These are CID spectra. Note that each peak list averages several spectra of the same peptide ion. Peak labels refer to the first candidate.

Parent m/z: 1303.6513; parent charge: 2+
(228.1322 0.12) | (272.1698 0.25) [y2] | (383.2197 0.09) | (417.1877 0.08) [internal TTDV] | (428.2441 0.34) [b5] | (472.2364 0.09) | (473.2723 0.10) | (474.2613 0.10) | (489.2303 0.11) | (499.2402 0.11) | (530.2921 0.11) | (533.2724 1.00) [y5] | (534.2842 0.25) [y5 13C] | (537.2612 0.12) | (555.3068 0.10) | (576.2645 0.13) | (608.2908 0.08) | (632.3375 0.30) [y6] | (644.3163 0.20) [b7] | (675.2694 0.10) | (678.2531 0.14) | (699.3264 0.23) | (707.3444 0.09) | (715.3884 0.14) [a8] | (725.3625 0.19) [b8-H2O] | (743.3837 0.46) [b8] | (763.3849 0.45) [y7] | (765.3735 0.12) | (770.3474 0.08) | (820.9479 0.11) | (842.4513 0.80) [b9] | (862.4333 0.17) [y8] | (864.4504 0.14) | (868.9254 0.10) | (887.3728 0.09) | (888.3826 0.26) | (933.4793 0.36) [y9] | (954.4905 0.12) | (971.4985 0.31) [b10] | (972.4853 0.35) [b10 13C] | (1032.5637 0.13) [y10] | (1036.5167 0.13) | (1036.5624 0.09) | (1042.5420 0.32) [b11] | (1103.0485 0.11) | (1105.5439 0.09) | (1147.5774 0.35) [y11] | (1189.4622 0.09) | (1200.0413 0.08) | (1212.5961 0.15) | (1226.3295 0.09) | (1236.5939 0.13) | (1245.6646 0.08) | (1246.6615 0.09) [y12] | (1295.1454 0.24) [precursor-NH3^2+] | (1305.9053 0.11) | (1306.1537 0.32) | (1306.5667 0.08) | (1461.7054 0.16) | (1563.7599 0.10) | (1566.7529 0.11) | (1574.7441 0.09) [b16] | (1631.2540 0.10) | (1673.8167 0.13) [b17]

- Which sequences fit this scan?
  GVVATTDVVEAC[+57.0215]TGVN[+0.9840]VAVMVGGFPR
Chance of being right: 0.99

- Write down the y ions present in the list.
  y2, y5, y6, y7, y8, y9, y10, y11 and y12.

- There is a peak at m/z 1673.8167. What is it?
  The ion b17 accounts for m/z 1673.8167: the first 17 residues (GVVATTDVVEACTGVNV), charge 1+.

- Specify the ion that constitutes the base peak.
  The signal at m/z 533.2724 is annotated y5: the last 5 residues (GGFPR), charge 1+.

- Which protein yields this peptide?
  Malate dehydrogenase, cytoplasmic (Q08062), residues 68 to 93.